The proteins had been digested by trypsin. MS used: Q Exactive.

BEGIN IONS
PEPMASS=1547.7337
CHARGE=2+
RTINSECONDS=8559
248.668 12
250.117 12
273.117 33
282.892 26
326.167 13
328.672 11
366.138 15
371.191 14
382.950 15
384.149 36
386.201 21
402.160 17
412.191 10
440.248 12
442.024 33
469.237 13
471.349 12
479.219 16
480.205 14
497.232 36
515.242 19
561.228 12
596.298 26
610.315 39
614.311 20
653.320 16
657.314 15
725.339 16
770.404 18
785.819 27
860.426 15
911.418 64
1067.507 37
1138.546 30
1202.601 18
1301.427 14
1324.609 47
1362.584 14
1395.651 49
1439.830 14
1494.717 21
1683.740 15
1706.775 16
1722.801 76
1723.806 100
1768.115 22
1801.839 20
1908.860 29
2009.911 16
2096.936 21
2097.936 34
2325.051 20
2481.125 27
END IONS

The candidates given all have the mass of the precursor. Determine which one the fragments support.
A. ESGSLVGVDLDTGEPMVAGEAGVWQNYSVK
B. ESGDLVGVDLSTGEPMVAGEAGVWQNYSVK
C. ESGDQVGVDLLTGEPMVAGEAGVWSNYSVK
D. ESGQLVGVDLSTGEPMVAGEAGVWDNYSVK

Choose D, ESGQLVGVDLSTGEPMVAGEAGVWDNYSVK.

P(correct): 99%
Peak labels:
- internal-SGQ, 273.117
- internal-VGVD, 371.191
- b4-H2O, 384.149
- internal-SGQL, 386.201
- b4, 402.160
- b5-H2O, 497.232
- b5, 515.242
- b6-H2O, 596.298
- y5, 610.315
- b6, 614.311
- b7-H2O, 653.320
- y6, 725.339
- b8, 770.404
- y7, 911.418
- y9, 1067.507
- y10, 1138.546
- y12, 1324.609
- y13, 1395.651
- y14, 1494.717
- y16, 1722.801
- y16 isotope, 1723.806
- y18, 1908.860
- y19, 2009.911
- y20, 2096.936
- y20 isotope, 2097.936
- y22, 2325.051
- y24, 2481.125